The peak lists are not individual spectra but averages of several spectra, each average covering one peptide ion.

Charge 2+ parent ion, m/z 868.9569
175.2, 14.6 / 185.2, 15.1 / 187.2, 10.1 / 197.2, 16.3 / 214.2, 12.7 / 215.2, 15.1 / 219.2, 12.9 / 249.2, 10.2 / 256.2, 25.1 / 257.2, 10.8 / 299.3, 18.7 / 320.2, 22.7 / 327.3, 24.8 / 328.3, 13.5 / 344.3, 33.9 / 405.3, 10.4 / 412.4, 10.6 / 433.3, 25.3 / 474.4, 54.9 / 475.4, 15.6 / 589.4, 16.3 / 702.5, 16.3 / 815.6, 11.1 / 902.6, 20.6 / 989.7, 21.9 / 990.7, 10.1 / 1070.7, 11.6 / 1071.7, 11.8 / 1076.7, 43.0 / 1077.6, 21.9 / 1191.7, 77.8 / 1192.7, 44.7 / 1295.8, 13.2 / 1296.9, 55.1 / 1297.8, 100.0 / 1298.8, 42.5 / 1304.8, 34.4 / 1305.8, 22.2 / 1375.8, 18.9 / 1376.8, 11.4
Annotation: 175.2 (y1 +R), 474.4 (y4 +GLE), 589.4 (y5 +D), 702.5 (y6 +L), 815.6 (y7 +L), 902.6 (y8 +S), 989.7 (y9 +S), 1076.7 (y10 +S), 1191.7 (y11 +D), 1304.8 (y12 +I), 1375.8 (y13 +A), 215.2 (b2 +IT), 433.3 (b4 +FA), 197.2 (b2-H2O), 344.3 (b3-H2O), 187.2 (a2), 405.3 (a4), 475.4 (y4 iso1), 990.7 (y9 iso1), 1077.6 (y10 iso1), 1192.7 (y11 iso1), 1305.8 (y12 iso1), 1376.8 (y13 iso1)
ID: ITFAIDSSSLLDGLER
P(correct): 99%
Not ruled out: -
Mods: none | Chemical formula: C76H125N19O27 | Theoretical neutral mass: 1735.8992 Da | Intensity explained: 58% | Residues the ladder does not order: I1-T2, G13-E15

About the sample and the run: The sample was prepared from Zea mays. The fragments were produced by HCD. Low-resolution MS/MS; allow 0.5 m/z on fragment masses.